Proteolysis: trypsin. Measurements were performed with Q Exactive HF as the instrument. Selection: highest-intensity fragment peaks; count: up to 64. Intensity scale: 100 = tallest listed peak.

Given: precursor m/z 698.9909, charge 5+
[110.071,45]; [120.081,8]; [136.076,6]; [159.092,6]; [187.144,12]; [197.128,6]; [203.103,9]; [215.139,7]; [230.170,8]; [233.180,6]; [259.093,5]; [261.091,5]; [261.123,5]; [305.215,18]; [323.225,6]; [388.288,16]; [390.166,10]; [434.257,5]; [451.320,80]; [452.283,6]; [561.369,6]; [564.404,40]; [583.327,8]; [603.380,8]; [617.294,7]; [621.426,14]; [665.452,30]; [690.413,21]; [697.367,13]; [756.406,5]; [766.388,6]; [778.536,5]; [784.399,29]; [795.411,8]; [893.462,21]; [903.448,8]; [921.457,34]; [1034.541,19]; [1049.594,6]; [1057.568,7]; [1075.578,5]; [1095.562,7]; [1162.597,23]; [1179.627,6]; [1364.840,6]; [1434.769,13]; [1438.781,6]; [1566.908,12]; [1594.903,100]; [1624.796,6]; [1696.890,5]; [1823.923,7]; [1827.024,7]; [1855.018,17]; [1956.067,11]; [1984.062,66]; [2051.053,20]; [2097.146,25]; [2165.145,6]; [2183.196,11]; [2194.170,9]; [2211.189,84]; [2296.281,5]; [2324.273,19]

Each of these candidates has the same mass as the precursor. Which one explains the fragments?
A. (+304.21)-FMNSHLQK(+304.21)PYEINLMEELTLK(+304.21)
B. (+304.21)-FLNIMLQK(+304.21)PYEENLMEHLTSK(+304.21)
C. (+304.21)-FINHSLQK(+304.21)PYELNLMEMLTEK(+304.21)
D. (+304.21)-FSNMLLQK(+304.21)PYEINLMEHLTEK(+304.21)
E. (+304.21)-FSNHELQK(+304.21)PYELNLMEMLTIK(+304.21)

Answer: A
The b and y ion matches total 17 for A, 2 for B, 2 for C, 4 for D and 5 for E.

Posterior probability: 99%
Peak labels: {"110.071": "imm H", "120.081": "imm F", "136.076": "imm Y", "187.144": "internal LT-CO", "197.128": "internal LT-H2O", "215.139": "internal LT", "259.093": "internal EE", "261.091": "internal ME", "261.123": "internal PY", "305.215": "intact tag", "390.166": "internal PYE", "451.320": "y1", "452.283": "b1", "561.369": "internal QK(+304.21)", "564.404": "y2", "583.327": "b2", "617.294": "internal PYEIN", "665.452": "y3", "697.367": "b3", "756.406": "a4", "766.388": "b4-H2O", "778.536": "y4", "784.399": "b4", "893.462": "a5", "903.448": "b5-H2O", "921.457": "b5", "1034.541": "b6", "1162.597": "b7", "1566.908": "a8", "1594.903": "b8", "1827.024": "a10", "1855.018": "b10", "1956.067": "a11", "1984.062": "b11", "2097.146": "b12", "2183.196": "a13", "2194.170": "b13-NH3", "2211.189": "b13", "2296.281": "a14", "2324.273": "b14"}